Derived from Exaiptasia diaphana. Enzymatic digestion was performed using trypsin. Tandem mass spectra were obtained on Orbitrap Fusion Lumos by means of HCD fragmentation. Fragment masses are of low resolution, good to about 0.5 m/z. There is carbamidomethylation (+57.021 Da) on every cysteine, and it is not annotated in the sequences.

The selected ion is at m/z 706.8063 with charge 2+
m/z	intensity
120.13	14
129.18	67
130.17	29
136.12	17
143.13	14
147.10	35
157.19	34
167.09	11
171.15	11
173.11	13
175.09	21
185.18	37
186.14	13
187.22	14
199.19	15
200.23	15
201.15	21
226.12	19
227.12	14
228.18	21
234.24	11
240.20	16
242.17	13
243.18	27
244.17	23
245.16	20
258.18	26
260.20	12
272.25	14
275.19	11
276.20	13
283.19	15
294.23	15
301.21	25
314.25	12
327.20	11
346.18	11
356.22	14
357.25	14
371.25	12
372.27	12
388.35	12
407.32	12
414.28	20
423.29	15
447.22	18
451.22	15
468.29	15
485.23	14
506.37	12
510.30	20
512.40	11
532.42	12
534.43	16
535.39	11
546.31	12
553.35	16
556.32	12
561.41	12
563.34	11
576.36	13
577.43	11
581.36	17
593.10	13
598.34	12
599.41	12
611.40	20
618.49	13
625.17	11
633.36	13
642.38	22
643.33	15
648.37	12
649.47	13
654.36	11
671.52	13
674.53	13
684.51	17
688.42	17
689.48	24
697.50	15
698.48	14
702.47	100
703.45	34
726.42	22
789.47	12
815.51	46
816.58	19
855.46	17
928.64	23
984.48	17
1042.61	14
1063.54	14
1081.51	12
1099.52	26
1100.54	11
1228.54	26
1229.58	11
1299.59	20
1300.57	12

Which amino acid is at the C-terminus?
Lysine, K.

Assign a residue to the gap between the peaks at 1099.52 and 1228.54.
Gap 129.02: glutamate (E), residue mass 129.04.

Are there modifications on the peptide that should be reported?
Nope.

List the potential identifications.
IAEDEEDTSFEK
Est. probability: 99%
Other possibilities: none

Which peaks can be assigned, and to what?
120.13  imm. F
129.18  y1-H2O
147.10  y1
157.19  a2
167.09  b2-H2O
185.18  b2
258.18  y2-H2O
276.20  y2
314.25  b3
423.29  y3
510.30  y4
611.40  y5
726.42  y6
855.46  y7
984.48  y8
1081.51  y9-H2O
1099.52  y9
1100.54  y9 M+1
1228.54  y10
1229.58  y10 M+1
1299.59  y11
1300.57  y11 M+1

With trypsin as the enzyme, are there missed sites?
No.

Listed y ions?
y1, y2, y3, y4, y5, y6, y7, y8, y9, y10 and y11.

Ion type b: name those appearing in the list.
b2 and b3.

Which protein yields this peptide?
non-specific serine/threonine protein kinase (A0A913XLC6), residues 446 to 457.